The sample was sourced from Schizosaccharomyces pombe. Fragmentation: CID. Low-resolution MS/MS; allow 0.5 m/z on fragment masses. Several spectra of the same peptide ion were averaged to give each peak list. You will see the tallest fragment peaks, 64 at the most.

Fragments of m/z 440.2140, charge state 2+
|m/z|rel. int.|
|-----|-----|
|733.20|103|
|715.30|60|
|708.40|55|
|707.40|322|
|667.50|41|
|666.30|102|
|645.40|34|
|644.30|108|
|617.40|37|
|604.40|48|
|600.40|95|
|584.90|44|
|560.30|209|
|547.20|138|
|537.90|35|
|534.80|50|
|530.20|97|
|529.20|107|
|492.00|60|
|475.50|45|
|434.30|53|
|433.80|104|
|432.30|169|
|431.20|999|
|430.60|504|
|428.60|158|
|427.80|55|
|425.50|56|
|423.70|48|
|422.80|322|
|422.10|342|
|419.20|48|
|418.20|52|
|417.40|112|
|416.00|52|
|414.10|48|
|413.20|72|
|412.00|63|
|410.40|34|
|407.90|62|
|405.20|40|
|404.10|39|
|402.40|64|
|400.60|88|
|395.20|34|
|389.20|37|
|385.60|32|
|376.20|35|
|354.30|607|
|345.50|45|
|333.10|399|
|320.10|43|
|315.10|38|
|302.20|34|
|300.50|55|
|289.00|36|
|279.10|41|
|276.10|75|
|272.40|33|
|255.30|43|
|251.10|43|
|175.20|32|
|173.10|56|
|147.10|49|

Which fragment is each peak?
[(147.10, "y1+ +K"), (276.10, "y2+ +E"), (333.10, "y3+ +G"), (560.30, "y5+ +QV"), (707.40, "y6+ +F"), (354.30, "y6++"), (173.10, "b2+ +GD"), (320.10, "b3+ +F"), (547.20, "b5+ +QV"), (733.20, "b7+ +GE"), (315.10, "y3-H2O+"), (529.20, "b5-H2O+"), (715.30, "b7-H2O+"), (431.20, "precursor-H2O++"), (708.40, "y6+ iso1")]

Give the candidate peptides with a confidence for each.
{"GDFQVGEK": 0.99}

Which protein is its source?
Ribosome maturation protein sdo1 (sdo1, O14179), residues 91 to 98.

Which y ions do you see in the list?
y1, y2, y3, y5 and y6.

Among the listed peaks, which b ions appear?
b2, b3, b5 and b7.